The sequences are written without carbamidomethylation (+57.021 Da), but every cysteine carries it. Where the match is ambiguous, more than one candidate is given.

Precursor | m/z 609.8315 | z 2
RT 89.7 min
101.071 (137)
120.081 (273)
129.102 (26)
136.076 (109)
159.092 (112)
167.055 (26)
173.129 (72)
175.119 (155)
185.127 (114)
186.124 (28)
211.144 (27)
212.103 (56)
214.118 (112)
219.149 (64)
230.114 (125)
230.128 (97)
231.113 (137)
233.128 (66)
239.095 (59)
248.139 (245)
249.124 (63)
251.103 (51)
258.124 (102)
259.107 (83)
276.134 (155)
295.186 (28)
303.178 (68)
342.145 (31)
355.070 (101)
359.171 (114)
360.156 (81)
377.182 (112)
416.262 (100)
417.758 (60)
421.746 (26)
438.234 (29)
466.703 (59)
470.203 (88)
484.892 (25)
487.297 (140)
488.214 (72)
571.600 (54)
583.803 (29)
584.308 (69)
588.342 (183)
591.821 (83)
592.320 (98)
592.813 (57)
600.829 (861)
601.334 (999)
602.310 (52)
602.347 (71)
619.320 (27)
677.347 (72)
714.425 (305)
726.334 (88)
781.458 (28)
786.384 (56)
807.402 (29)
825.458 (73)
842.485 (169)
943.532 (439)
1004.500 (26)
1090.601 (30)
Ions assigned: 101.071 (a1), 120.081 (imm(F)), 175.119 (y1), 185.127 (internal AL), 212.103 (internal TQ-H2O), 230.114 (internal TQ), 231.113 (internal FT-H2O), 248.139 (a2), 249.124 (internal FT), 258.124 (b2-H2O), 259.107 (b2-NH3), 276.134 (b2), 303.178 (y2), 359.171 (b3-H2O), 360.156 (b3-NH3), 377.182 (b3), 416.262 (y3), 421.746 (y7^2+), 487.297 (y4), 488.214 (b4-NH3), 600.829 (p-H2O^2+), 601.334 (p-H2O^2+ 13C), 714.425 (y6), 786.384 (b7-NH3), 825.458 (y7-NH3), 842.485 (y7), 943.532 (y8), 1090.601 (y9)
Leading candidate: QFTQLNALQR, probability 99%
Mods: none
Molecular formula: C53H87N17O16
Monoisotopic mass: 1217.6517 Da
Mass error: -2.6 ppm
Taxon: Homo sapiens

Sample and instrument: Sample origin: Homo sapiens. Sample conditions: material: cells; strain: 143B.TK- and its rho0 derivative (mixed); method: SILAC labelling, Q Exactive; silac mix: rho0 cells versus parental 143B.TK- cells. The peptides come from proteins digested with trypsin. Fragmentation method: HCD.